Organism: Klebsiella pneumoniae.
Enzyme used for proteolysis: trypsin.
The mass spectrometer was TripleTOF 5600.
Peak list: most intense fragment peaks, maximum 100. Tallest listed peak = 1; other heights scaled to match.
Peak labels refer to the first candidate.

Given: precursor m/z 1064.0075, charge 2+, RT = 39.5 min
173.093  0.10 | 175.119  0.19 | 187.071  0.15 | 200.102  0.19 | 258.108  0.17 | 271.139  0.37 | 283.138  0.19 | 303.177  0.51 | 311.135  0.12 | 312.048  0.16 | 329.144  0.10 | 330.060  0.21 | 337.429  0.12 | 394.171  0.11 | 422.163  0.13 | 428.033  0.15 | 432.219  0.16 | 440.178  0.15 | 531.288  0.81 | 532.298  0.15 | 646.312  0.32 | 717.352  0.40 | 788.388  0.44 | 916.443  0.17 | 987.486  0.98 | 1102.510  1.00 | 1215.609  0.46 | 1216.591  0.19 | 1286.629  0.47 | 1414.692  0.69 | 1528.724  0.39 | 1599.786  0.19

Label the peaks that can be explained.
175.12 is y1 +R | 303.18 is y2 +Q | 432.22 is y3 +E | 531.29 is y4 +V | 646.31 is y5 +D | 717.35 is y6 +A | 788.39 is y7 +A | 916.44 is y8 +Q | 987.49 is y9 +A | 1102.51 is y10 +D | 1286.63 is y12 +AL | 1414.69 is y14 +GA | 1528.72 is y15 +N | 271.14 is b3 +AAQ | 187.07 is internal GE | 200.10 is internal AQ | 258.11 is internal EQ | 329.14 is internal AGEA

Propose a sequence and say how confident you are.
AAQAGEANGAALDAQAADVEQR (0.99)